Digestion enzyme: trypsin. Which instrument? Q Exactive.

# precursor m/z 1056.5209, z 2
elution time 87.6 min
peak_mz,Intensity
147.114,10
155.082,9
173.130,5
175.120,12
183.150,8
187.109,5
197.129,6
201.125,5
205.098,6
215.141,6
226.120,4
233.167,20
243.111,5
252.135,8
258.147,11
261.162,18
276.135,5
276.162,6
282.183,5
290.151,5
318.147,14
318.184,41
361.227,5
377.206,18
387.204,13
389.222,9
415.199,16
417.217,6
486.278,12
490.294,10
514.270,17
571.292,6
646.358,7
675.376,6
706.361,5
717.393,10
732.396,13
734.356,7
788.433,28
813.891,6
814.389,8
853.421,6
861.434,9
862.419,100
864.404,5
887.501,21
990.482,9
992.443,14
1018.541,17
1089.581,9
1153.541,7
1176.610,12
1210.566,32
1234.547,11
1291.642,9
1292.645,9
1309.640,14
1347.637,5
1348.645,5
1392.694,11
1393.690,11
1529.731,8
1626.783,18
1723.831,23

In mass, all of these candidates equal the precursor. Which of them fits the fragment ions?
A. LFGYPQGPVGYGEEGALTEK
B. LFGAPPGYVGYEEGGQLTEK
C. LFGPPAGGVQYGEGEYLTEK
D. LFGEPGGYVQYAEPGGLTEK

Answer: B
Tally of matched b and y ions: 7 for A, 19 for B, 6 for C and 6 for D.

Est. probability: 99%
Peak labels: 147.114 -> y1; 155.082 -> int PG; 197.129 -> int LT-H2O; 205.098 -> int FG; 215.141 -> int LT; 226.120 -> int GAP; 233.167 -> a2; 243.111 -> int GGQ; 252.135 -> int PPG; 258.147 -> y2-H2O; 261.162 -> b2; 276.135 -> int FGA; 276.162 -> y2; 318.147 -> int PGY; 318.184 -> b3; 361.227 -> a4; 377.206 -> y3; 389.222 -> b4; 415.199 -> int PPGY; 417.217 -> int PGYV; 486.278 -> b5; 490.294 -> y4; 514.270 -> int PPGYV; 571.292 -> int PPGYVG; 675.376 -> y6; 732.396 -> y7; 813.891 -> y15^2+; 814.389 -> y15^2+ isotope; 853.421 -> y16-H2O^2+; 861.434 -> y8; 862.419 -> y16^2+; 990.482 -> y9; 1153.541 -> y10; 1210.566 -> y11; 1291.642 -> y12-H2O; 1292.645 -> y12-H2O isotope; 1309.640 -> y12; 1529.731 -> y14; 1626.783 -> y15; 1723.831 -> y16